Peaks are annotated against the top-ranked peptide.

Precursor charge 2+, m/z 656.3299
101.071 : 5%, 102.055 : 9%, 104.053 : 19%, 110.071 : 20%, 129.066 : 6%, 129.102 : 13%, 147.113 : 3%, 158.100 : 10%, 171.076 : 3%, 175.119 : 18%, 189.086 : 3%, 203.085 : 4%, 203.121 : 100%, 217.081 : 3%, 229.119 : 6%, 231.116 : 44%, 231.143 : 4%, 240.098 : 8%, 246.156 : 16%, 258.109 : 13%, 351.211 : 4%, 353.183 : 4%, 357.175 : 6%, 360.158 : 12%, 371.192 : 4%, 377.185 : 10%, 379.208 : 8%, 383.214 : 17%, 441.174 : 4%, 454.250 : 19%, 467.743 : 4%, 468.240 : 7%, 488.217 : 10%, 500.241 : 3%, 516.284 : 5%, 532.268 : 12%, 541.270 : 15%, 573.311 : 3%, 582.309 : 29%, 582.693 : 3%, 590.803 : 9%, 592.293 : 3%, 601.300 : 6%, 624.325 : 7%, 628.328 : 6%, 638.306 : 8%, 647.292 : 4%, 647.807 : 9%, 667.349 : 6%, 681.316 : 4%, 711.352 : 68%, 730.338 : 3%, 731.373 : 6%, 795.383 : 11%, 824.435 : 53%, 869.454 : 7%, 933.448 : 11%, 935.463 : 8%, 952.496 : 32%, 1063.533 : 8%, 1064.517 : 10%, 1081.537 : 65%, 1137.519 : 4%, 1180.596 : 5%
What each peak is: {"a2": 203.12, "y6": 711.35, "y9": 1081.54, "y7": 824.44, "b2": 231.12, "y8": 952.50, "y5": 582.31, "imm H": 110.07, "y4": 454.25, "imm M": 104.05, "y1": 175.12, "y3": 383.21, "y2": 246.16, "y9 2+": 541.27, "internal EQ": 258.11, "b3": 360.16, "y9-H2O 2+": 532.27, "b4": 488.22, "y9-NH3": 1064.52, "precursor-NH3 2+": 647.81, "imm E": 102.06, "y10 2+": 590.80, "y9-H2O": 1063.53, "y8-NH3": 935.46, "internal EQ-H2O": 240.10, "y8-NH3 2+": 468.24, "b5": 601.30, "internal VEQ": 357.18, "internal VE": 229.12, "imm Q": 101.07, "y10": 1180.60, "internal EQL-H2O": 353.18, "y8-H2O 2+": 467.74, "internal EQL": 371.19, "b6": 730.34}
Ranked matches:
#1 MVEQLEQAHAR (confidence 99%)
Chemical formula: C54H90N18O18S | Bonds covered: 10 of 10 | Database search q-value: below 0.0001 | Order not shown by the fragments: none

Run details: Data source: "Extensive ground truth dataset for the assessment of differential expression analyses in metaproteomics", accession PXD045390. Cleavage enzyme: trypsin. Note that the data were acquired on Orbitrap Exploris 480 with HCD fragmentation.